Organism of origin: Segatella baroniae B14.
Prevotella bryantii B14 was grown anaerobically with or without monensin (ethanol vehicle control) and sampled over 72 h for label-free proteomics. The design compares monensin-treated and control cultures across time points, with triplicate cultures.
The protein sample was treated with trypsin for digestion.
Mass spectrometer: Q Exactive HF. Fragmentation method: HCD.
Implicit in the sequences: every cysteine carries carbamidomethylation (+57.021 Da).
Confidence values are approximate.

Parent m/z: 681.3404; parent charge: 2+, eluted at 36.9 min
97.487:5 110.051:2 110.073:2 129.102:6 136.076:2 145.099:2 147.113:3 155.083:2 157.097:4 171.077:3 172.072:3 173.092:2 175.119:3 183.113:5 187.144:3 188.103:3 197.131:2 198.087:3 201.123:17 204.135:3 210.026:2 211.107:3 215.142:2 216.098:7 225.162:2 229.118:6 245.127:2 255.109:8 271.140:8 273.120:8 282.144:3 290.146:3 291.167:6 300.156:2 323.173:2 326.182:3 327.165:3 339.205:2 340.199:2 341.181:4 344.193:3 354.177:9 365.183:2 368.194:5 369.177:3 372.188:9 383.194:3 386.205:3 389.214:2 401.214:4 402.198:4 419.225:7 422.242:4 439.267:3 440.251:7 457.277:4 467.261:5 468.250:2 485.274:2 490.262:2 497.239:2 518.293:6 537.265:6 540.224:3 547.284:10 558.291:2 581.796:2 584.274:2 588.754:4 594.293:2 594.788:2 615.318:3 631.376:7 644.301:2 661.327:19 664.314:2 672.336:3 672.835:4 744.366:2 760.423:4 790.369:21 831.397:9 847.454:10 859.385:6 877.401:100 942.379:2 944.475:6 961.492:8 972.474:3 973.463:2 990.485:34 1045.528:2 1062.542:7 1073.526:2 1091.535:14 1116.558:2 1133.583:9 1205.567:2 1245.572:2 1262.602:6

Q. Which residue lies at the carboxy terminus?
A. Arginine (R).

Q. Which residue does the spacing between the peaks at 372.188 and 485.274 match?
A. A gap of 113.086 fits leucine or isoleucine (L/I), residue mass 113.084.

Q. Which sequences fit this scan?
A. VGNTLSENGTVS(+27.99)R
Confidence in the match: 90%

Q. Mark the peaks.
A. 877.40 [y8] | 990.49 [y9] | 790.37 [y7] | 661.33 [y6] | 201.12 [int. LS] | 1091.54 [y10] | 547.28 [y5] | 354.18 [b4-18] | 372.19 [b4] | 273.12 [y2-17] | 271.14 [b3] | 216.10 [int. NT] | 537.27 [y10-18^2] | 1262.60 [y12] | 129.10 [a2] | 859.39 [y8-18] | 467.26 [b5-18] | 183.11 [int. LS-18] | 157.10 [b2] | 457.28 [a5] | 672.84 [p-18^2 M+1] | 188.10 [int. NT-28] | 290.15 [y2] | 672.34 [p-18^2] | 344.19 [a4] | 175.12 [y1] | 198.09 [int. NT-18] | 386.21 [int. GNTL] | 172.07 [int. GN] | 972.47 [y9-18] | 468.25 [b5-17] | 1073.53 [y10-18] | 485.27 [b5] | 490.26 [y4] | 389.21 [y3] | 644.30 [y6-17] | 1245.57 [y12-17] | 1205.57 [y11] | 973.46 [b10]

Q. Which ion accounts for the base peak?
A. m/z 877.401: y8, the last 8 residues (SENGTVSR), charge 1+.

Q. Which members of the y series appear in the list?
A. y1, y2, y3, y4, y5, y6, y7, y8, y9, y10, y11 and y12.

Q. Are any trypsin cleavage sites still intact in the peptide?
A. Missed sites: 0.

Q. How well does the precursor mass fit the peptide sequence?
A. The calculated m/z comes out at 681.3364, for an error of +5.9 ppm.